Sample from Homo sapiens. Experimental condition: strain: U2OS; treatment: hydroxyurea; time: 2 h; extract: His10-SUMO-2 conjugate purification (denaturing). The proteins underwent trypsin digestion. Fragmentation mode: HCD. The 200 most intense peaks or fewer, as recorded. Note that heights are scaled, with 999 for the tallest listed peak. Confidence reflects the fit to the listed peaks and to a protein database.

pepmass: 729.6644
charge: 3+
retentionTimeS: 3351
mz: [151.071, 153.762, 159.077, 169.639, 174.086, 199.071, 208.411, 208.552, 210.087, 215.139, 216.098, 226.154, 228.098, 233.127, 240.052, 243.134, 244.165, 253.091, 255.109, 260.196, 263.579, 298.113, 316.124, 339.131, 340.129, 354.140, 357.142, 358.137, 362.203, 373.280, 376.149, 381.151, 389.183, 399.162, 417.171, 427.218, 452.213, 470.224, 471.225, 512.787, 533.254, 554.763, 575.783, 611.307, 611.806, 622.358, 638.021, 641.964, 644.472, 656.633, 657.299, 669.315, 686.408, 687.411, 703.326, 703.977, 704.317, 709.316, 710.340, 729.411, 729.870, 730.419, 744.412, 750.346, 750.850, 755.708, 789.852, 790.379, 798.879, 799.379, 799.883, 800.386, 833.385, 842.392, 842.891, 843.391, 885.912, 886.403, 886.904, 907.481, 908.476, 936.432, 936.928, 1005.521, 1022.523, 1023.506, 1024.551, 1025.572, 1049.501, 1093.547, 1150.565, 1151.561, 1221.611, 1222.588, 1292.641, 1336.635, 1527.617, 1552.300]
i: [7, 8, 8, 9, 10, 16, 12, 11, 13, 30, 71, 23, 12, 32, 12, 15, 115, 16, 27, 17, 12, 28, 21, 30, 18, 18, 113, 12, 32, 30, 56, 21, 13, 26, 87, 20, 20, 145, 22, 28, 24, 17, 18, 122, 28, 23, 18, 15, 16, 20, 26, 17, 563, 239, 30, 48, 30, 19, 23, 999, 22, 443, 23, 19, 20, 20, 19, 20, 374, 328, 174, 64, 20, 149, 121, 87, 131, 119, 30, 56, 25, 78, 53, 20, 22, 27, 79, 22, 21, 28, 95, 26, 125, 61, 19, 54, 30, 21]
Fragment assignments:
244.165: y2 +PK
744.412: y6
907.481: y7 +Y
1022.523: y8 +D
1093.547: y9 +A
1150.565: y10 +G
575.783: y10++
1221.611: y11 +A
611.307: y11++
1336.635: y12 +D
750.346: y13++ +Y
798.879: y14++ +P
842.392: y15++ +S
885.912: y16++ +S
936.432: y17++ +T
316.124: b3 +[+43.0058]-GTN
417.171: b4 +T
226.154: y2-H2O
790.379: y14-NH3++
833.385: y15-H2O++
298.113: b3-H2O
399.162: b4-H2O
174.086: a2
216.098: int. TN
376.149: int. PYD
611.806: y11++ isotope
750.850: y13++ isotope
799.379: y14++ isotope
799.883: y14++ 2nd isotope
800.386: y14++ 3rd isotope
842.891: y15++ isotope
843.391: y15++ 2nd isotope
908.476: y7 isotope
936.928: y17++ isotope
1151.561: y10 isotope
What it could be:
#1 [+43.0058]-GTNTSSPYDAGADYLRAC[+57.0215]PK (confident)
PTMs: carbamylation on the N-terminus and carbamidomethylation on C18
Formula: C91H139N27O34S
Mass error: +0.7 ppm
Bonds covered: 13 of 19
Protein match: Zinc finger protein 280C (ZNF280C, Q8ND82)
Protein positions: 222-241
Residues whose order the peaks leave open: G1-N3, L15-C18, P19-K20